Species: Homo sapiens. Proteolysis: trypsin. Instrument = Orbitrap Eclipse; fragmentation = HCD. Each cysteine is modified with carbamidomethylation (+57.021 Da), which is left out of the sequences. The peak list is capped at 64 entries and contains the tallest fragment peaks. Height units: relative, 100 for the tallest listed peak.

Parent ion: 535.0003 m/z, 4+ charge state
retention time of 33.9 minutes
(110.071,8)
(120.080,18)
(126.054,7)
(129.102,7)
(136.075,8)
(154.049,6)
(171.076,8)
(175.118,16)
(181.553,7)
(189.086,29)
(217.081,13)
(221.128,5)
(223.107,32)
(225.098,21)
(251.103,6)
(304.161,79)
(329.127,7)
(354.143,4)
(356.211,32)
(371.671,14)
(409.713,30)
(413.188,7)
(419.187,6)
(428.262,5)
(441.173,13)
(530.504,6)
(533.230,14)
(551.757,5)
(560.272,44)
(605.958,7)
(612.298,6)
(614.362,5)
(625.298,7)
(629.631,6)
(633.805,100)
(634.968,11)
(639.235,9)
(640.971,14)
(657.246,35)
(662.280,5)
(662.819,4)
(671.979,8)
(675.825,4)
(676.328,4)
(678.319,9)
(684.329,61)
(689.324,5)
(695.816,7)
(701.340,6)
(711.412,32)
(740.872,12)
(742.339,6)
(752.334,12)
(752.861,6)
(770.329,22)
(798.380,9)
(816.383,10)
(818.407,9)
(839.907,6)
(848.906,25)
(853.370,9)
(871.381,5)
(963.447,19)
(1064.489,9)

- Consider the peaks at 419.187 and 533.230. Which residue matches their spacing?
  The gap equals 114.043 and corresponds to asparagine (N), which has a residue mass of 114.043.

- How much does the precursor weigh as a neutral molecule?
  2135.972 Da, i.e. (m/z − 1.00728) × 4.

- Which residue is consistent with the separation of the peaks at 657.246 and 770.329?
  That is a gap of 113.083, so it matches leucine or isoleucine (L/I) (residue mass 113.084).

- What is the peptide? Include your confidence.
  SESHTDLTFSRELTNDER (99%)

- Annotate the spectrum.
  110.071 → imm(H)
120.080 → imm(F)
175.118 → y1
189.086 → a2
217.081 → b2
225.098 → int SH
304.161 → y2
329.127 → b6^2
354.143 → int ESH
419.187 → y3
441.173 → b4
533.230 → y4
551.757 → y9-NH3^2
560.272 → y9^2
625.298 → y10-NH3^2
633.805 → y10^2
639.235 → b6-H2O
640.971 → y16^3
657.246 → b6
684.329 → y11^2
695.816 → b12^2
740.872 → y12^2
742.339 → a7
770.329 → b7
798.380 → y13^2
839.907 → y14-H2O^2
848.906 → y14^2
853.370 → b8-H2O
871.381 → b8